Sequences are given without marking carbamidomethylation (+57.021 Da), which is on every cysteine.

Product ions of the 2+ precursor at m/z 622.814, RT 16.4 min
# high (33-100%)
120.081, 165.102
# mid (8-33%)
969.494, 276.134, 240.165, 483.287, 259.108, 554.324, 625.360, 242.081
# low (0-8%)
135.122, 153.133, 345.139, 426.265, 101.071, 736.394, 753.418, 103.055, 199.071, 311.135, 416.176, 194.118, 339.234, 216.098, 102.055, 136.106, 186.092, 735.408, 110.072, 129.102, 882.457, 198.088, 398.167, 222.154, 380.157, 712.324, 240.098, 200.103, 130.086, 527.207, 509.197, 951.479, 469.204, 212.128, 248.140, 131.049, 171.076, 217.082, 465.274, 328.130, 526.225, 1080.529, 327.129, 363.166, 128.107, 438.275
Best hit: FQSEQAAGSVSK(+6.02) - very strong
Chemical formula: C46[13C]6H83N15O20
Monoisotopic mass: 1243.6140 Da
Matched intensity: 75%
Bond coverage: 10 of 11
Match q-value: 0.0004
Protein match: Mitochondrial fission 1 protein (Fis1, Q9CQ92)
Location: 21-32
Protein's organism: Mus musculus
Neutral mass: 1243.613 Da
Fragment ions:
m/z 153.13: y1 +K(+6.02)
m/z 240.17: y2 +S
m/z 339.23: y3 +V
m/z 426.27: y4 +S
m/z 483.29: y5 +G
m/z 554.32: y6 +A
m/z 625.36: y7 +A
m/z 753.42: y8 +Q
m/z 882.46: y9 +E
m/z 969.49: y10 +S
m/z 276.13: b2 +FQ
m/z 363.17: b3 +S
m/z 135.12: y1-H2O
m/z 136.11: y1-NH3
m/z 222.15: y2-H2O
m/z 465.27: y5-H2O
m/z 735.41: y8-H2O
m/z 736.39: y8-NH3
m/z 951.48: y10-H2O
m/z 1080.53: y11-NH3
m/z 259.11: b2-NH3
m/z 248.14: a2
m/z 198.09: QS-H2O internal
m/z 199.07: SE-H2O internal
m/z 200.10: QA internal
m/z 216.10: QS internal
m/z 217.08: SE internal
m/z 327.13: QSE-H2O internal
m/z 345.14: QSE internal
m/z 416.18: SEQA internal
m/z 101.07: Q immonium
m/z 102.06: E immonium
m/z 120.08: F immonium

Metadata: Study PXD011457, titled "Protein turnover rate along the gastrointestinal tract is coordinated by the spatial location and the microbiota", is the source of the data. The sample material stems from Mus musculus. Sample details: treatment: germ-free. Digestion protease: trypsin. Note that fragmentation was by HCD.